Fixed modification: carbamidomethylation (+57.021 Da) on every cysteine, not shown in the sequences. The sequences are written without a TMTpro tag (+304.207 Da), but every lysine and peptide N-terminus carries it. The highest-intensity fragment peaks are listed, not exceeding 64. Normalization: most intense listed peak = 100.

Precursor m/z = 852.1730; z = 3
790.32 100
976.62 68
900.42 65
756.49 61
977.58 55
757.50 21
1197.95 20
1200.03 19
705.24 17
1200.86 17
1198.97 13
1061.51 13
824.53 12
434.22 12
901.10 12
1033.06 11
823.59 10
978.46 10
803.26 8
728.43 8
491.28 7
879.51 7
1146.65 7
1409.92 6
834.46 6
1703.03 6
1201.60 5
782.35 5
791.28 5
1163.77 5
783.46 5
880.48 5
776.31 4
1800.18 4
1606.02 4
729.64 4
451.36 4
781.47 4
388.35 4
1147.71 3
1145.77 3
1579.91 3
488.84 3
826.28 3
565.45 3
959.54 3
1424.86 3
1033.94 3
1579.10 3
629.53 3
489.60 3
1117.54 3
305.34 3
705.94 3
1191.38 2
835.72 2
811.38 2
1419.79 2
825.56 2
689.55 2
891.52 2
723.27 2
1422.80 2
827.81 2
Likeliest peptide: EGPPAPPPVKPPPSPVNIR, 0.90
Mods: only the fixed ones | Molecular formula: C106[13C]14H194N26[15N]4O30 | Calculated monoisotopic mass: 2553.4928 Da | Cleavages seen: 8 of 18 | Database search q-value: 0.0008 | Taxon: Homo sapiens | Neutral mass: 2553.497 Da | Residues the ladder does not order: P3-A5, P8-V9, P13-R19
Interpreted peaks: 782.35 -> y7 | 879.51 -> y8 | 976.62 -> y9 | 488.84 -> y9++ | 705.24 -> y10++ | 803.26 -> y12++ | 900.42 -> y14++ | 1033.06 -> y17++ | 1061.51 -> y18++ | 434.22 -> b1 | 491.28 -> b2 | 756.49 -> b5 | 1146.65 -> b9 | 1579.10 -> b10 | 790.32 -> b10++ | 959.54 -> y9-NH3 | 728.43 -> a5 | 757.50 -> b5 13C | 880.48 -> y8 13C | 1147.71 -> b9 13C

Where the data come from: The sample material stems from Homo sapiens. Sample conditions: strain: HEK293T; material: cell lysate, soluble fraction after heating; treatment: thermal gradient 42-62 °C (PISA); fraction: 3. Protease: trypsin. Acquisition: CID on Orbitrap Eclipse. Fragment tolerance: 0.5 m/z.